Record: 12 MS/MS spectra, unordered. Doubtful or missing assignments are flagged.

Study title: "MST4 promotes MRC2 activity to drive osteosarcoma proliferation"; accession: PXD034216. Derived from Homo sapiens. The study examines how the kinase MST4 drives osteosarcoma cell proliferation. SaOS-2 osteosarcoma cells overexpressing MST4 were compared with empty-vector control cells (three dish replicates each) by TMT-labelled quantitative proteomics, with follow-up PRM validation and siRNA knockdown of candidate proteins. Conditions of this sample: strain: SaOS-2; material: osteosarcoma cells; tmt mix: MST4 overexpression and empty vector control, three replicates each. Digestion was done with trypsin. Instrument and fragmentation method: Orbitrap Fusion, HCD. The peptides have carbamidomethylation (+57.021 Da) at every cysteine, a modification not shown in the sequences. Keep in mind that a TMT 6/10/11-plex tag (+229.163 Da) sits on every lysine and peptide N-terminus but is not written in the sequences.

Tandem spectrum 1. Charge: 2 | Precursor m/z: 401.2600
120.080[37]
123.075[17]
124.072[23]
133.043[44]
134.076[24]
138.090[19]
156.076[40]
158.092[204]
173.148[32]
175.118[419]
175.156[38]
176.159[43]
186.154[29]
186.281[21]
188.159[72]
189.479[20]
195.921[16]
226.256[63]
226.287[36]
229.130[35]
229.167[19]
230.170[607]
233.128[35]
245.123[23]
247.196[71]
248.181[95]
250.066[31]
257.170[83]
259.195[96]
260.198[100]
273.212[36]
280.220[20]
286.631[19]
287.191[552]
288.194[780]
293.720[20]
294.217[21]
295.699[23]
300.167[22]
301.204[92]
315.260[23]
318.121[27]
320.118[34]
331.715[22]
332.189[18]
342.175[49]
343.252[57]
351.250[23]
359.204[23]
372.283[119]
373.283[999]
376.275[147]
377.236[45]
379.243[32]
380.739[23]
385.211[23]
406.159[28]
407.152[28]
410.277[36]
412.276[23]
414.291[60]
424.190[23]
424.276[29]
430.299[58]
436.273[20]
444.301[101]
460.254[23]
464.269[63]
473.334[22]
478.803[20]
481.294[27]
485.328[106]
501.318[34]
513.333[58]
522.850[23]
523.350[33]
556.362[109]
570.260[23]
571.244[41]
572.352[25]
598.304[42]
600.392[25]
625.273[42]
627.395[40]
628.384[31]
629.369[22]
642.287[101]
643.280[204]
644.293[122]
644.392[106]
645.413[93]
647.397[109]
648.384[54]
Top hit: unknown

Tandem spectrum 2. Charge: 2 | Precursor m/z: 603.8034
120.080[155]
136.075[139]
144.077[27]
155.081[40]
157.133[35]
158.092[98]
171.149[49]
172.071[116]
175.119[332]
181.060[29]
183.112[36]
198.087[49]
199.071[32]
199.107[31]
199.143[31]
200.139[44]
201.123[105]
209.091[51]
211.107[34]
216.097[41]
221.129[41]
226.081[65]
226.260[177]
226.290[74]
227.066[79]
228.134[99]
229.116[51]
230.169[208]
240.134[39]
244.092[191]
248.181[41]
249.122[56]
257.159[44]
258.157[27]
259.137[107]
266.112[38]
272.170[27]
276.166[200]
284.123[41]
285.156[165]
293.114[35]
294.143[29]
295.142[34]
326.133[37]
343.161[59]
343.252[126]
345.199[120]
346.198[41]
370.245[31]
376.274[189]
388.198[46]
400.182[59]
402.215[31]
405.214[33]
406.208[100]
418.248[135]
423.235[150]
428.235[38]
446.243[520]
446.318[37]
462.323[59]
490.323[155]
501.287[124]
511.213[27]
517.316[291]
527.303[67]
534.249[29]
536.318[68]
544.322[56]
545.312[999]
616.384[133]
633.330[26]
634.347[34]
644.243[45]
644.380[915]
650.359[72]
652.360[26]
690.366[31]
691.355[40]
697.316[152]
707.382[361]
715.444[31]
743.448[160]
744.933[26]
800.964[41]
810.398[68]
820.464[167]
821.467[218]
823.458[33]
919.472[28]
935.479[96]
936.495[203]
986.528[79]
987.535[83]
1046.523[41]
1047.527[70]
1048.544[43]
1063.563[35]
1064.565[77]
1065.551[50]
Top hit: no peptide assigned

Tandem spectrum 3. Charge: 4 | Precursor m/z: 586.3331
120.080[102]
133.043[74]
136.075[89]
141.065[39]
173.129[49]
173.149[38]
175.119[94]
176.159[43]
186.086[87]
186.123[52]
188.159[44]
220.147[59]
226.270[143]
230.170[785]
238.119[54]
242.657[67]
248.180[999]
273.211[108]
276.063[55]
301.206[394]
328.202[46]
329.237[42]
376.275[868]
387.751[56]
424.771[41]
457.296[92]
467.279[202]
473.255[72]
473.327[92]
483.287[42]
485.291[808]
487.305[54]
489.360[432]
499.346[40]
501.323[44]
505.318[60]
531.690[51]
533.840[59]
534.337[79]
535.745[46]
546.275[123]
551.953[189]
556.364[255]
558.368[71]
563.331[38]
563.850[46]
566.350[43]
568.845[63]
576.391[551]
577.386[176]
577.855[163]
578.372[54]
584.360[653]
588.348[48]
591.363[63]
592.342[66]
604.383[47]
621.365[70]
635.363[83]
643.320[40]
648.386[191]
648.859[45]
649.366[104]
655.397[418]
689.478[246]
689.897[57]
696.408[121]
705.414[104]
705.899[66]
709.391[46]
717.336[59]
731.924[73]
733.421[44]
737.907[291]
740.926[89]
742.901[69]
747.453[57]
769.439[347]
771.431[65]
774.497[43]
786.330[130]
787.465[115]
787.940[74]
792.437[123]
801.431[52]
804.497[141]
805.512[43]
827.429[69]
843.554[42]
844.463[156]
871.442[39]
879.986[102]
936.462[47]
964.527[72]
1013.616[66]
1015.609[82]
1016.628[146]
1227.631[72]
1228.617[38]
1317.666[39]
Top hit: unknown

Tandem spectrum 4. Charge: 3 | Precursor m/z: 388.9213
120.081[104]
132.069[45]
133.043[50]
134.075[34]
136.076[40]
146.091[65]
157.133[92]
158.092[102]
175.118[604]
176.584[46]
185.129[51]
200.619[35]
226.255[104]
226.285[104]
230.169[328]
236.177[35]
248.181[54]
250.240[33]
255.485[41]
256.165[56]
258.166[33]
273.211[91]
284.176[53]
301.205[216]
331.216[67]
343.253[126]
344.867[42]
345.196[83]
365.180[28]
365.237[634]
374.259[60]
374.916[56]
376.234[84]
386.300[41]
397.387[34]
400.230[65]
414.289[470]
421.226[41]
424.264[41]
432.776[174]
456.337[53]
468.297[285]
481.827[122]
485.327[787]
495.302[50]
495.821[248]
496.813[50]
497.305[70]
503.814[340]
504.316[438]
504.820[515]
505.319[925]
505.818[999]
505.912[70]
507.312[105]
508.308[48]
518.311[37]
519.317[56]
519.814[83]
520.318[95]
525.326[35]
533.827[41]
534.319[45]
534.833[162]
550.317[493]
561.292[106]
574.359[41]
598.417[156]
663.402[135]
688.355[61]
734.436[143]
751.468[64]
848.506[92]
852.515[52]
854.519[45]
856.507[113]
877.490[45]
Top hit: LAALVRHR
Conf.: 55%
Ion assignments:
175.118  y1
284.176  y4^2
751.468  y6
376.234  y6^2
343.253  b1
414.289  b2
485.327  b3
495.821  b7^2
158.092  y1-17
550.317  y4-17
663.402  y5-17
734.436  y6-17
256.165  internal AAL
230.169  whole tag

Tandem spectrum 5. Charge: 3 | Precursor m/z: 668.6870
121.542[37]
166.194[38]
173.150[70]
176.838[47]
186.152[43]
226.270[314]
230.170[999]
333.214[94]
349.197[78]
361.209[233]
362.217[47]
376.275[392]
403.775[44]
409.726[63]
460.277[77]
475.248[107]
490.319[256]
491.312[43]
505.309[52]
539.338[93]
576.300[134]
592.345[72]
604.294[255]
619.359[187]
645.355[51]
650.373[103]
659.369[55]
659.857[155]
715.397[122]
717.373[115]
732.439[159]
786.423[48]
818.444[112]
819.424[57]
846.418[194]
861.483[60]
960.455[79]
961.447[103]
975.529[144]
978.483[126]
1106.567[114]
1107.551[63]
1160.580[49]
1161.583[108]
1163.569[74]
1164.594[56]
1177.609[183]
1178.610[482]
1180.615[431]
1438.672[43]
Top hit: MVPSAAASQNPESEK
Conf.: 95%
Modified residues: only the fixed ones | Calculated mass: 2003.0399 Da | Cleavages seen: 8 of 14 | Order not fixed by the main ion series: P3-A5, A7-N10, P11-E12
Ion assignments:
376.275  y1
505.309  y2
592.345  y3
818.444  y5
409.726  y5^2
361.209  b1
460.277  b2
715.397  b5
786.423  b6
333.214  a1
230.170  whole tag

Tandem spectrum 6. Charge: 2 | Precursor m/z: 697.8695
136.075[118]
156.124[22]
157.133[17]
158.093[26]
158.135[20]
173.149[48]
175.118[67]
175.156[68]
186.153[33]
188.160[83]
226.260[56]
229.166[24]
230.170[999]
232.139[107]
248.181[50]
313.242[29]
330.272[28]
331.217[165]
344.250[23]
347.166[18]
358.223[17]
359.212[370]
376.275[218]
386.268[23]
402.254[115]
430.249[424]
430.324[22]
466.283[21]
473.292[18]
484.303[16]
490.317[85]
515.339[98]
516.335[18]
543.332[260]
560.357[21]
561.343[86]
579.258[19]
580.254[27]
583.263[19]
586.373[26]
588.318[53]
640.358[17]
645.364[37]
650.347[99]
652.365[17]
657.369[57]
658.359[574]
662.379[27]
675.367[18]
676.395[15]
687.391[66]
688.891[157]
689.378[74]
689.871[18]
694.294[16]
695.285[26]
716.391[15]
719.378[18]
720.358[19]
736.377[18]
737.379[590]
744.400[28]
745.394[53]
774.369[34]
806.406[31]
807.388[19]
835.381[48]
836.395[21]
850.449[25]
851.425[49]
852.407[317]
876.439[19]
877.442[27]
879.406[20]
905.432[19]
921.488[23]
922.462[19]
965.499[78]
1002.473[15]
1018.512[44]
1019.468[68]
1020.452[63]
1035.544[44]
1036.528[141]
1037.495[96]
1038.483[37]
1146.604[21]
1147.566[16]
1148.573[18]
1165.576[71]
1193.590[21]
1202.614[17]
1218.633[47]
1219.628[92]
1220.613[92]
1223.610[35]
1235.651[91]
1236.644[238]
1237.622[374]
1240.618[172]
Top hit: no peptide assigned

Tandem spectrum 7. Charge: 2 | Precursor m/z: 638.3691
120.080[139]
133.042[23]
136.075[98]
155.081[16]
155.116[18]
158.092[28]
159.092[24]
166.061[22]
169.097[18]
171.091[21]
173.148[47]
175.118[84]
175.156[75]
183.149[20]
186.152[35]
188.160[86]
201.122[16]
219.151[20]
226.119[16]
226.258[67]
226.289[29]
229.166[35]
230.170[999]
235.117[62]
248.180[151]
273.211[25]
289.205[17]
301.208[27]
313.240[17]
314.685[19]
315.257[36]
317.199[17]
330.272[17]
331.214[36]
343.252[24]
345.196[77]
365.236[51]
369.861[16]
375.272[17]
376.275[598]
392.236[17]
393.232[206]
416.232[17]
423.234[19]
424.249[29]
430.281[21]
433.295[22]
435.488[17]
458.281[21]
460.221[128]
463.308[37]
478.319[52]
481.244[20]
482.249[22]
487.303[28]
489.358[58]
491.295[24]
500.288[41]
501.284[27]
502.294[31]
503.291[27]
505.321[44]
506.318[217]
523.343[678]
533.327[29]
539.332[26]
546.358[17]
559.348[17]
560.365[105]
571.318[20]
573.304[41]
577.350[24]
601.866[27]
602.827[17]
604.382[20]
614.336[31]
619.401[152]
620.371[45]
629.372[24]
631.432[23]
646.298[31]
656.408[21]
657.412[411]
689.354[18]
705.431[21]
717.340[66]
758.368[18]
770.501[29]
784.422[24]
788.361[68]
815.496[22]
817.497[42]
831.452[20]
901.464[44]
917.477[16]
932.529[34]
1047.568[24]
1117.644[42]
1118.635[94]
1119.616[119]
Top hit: none found

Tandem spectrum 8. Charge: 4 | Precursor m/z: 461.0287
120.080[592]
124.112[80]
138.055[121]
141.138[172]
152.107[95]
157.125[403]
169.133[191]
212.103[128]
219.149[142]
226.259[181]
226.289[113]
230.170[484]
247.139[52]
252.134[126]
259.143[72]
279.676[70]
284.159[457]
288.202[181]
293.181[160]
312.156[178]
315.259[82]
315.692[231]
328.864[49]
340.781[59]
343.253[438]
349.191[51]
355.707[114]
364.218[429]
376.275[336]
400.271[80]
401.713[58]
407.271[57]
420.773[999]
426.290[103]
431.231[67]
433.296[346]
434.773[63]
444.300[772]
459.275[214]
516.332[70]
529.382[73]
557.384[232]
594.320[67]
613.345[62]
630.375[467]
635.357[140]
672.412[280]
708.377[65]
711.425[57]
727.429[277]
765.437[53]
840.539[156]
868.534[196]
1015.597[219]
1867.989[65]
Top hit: unidentified

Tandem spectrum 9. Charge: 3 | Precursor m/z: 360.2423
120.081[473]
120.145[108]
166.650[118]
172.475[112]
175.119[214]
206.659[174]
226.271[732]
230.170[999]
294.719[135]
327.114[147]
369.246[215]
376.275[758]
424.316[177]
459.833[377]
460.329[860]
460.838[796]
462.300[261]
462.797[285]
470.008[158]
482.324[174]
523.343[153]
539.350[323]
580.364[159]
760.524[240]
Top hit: no confident match

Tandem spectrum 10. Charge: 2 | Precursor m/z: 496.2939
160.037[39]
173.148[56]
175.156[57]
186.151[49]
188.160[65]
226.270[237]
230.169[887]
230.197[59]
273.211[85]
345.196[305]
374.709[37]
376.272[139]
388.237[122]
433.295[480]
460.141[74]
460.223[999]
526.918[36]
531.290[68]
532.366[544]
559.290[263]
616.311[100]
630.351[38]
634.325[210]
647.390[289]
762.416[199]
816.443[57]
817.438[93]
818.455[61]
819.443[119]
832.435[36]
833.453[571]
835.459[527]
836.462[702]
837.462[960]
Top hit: no confident match

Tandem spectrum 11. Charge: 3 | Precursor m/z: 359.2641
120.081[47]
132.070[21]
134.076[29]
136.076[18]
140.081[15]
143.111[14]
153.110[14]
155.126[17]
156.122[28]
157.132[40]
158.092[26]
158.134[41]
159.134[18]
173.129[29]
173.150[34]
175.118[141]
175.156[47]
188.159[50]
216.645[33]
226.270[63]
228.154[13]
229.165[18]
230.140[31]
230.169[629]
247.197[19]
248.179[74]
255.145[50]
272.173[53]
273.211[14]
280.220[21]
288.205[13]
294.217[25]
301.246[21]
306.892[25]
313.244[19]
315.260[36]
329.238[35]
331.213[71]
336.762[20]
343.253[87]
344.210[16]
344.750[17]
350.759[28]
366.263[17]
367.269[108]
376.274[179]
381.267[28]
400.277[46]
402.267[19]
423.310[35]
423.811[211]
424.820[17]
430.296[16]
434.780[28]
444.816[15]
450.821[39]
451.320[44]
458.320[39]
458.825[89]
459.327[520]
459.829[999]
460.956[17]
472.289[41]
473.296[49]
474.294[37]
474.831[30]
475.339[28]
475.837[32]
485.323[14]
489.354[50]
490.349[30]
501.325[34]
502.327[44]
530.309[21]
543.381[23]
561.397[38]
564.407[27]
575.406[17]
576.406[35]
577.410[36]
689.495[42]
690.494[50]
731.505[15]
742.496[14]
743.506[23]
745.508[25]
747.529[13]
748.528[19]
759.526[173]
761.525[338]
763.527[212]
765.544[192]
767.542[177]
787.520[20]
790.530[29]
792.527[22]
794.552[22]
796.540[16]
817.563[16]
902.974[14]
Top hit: unassigned

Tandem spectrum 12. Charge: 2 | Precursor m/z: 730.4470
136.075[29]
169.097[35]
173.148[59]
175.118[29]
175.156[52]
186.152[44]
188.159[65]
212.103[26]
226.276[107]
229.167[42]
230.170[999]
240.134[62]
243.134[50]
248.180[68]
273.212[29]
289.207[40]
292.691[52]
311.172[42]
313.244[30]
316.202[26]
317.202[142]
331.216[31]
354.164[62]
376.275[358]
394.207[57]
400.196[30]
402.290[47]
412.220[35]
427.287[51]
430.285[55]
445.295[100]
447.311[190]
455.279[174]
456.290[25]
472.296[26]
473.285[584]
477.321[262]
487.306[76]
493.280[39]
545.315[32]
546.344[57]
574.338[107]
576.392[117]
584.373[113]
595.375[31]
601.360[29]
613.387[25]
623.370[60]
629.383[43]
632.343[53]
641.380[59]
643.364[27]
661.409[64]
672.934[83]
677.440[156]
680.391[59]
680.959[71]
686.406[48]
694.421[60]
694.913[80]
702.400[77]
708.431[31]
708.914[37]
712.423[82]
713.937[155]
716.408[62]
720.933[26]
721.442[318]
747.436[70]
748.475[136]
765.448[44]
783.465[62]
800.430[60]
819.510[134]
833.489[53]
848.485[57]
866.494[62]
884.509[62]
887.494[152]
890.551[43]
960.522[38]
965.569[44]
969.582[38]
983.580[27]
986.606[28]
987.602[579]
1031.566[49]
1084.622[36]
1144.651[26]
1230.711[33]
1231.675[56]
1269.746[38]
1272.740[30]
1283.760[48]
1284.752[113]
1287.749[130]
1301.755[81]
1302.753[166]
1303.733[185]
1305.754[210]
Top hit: none found